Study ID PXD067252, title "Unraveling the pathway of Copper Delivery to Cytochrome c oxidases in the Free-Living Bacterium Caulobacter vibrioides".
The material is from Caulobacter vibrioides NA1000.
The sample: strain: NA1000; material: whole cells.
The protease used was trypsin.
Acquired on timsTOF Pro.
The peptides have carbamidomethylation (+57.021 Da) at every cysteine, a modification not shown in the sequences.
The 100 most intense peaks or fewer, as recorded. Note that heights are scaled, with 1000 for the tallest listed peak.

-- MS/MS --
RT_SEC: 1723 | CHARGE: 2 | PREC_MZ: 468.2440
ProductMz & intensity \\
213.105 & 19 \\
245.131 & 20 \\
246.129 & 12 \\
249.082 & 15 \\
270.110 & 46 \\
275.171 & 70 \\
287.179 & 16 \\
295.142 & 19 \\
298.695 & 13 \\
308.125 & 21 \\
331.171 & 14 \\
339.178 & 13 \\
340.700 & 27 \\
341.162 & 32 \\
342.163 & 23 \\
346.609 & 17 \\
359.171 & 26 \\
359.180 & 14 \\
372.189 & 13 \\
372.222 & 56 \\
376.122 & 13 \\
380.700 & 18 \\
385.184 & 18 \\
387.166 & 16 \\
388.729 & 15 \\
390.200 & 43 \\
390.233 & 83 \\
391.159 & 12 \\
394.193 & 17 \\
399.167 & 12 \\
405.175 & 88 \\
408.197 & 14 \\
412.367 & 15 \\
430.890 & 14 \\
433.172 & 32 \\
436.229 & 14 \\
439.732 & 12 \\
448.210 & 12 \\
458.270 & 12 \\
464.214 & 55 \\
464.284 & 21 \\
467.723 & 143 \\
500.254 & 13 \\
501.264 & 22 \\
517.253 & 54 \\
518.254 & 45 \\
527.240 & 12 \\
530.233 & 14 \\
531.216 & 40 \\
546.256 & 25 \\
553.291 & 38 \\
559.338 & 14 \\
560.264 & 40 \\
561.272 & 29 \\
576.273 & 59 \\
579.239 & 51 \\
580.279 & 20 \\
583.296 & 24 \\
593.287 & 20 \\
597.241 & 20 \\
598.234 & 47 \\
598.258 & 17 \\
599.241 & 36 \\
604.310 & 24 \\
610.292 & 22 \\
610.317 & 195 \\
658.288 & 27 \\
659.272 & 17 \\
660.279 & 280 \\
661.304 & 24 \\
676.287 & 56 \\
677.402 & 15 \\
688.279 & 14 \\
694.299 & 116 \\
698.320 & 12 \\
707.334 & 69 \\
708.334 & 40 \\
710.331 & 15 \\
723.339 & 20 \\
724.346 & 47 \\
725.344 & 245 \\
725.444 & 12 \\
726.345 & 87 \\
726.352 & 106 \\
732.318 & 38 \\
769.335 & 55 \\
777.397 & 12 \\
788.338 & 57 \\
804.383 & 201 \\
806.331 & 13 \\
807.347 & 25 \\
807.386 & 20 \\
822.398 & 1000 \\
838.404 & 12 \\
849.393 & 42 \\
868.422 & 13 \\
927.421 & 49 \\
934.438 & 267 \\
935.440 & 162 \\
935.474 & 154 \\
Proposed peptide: LPDGYKDK
Estimated confidence: confident
Other candidates: n/a
PTMs: none
Explained intensity: 47%
Cleavages seen: 5 of 7
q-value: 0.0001
Protein match: Cell division protein DipM (dipM, A0A0H3C9Q9)
Location: 215-222
Observed mass: 934.473 Da
Matched peaks: 822.398 = y7, 725.344 = y6, 804.383 = y7-H2O, 610.317 = y5, 935.474 = precursor, 726.352 = y6 13C, 726.345 = y6 13C, 390.233 = y3, 707.334 = y6-H2O, 676.287 = int PDGYKD, 372.222 = y3-H2O, 464.214 = int DGYK, 270.110 = int PDG, 708.334 = y6-H2O 13C, 553.291 = y4, 433.172 = int PDGY, 546.256 = b5, 593.287 = y5-NH3